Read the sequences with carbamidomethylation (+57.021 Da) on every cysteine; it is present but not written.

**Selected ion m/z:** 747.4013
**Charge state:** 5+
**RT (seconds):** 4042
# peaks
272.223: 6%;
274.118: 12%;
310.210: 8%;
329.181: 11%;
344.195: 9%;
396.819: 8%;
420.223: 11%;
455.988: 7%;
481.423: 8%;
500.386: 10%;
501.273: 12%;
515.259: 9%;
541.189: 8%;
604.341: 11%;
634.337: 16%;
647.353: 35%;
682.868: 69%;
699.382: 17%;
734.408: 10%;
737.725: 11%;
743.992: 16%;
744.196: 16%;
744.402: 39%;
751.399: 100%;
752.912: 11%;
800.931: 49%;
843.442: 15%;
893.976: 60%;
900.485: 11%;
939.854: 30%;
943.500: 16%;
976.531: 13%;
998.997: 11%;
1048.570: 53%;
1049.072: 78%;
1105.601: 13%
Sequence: EKAGFSWIEVTFKNPLVWVHASPEHVVVTRNR, 90%
Chemical formula: C173H262N48O45
Calculated monoisotopic mass: 3731.9689 Da
Mass error: +0.3 ppm
Intensity explained: 76%
Fragment matches:
y13 2+: 751.399
y18 2+ isotope: 1049.072
y12 2+: 682.868
y15 2+: 893.976
y18 2+: 1048.570
y14 2+: 800.931
p-NH3 5+ 2nd isotope: 744.402
y11 2+: 647.353
y18 3+: 699.382
y16 2+: 943.500
p-NH3 5+ isotope: 744.196
p-NH3 5+: 743.992
y25 3+: 976.531
y19 2+: 1105.601
internal SW: 274.118
y13 3+: 501.273
b3: 329.181
b5-H2O: 515.259
internal PLV: 310.210

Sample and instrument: The sample was sourced from Homo sapiens. Peptides were generated by digestion with trypsin. Fragmentation mode: HCD.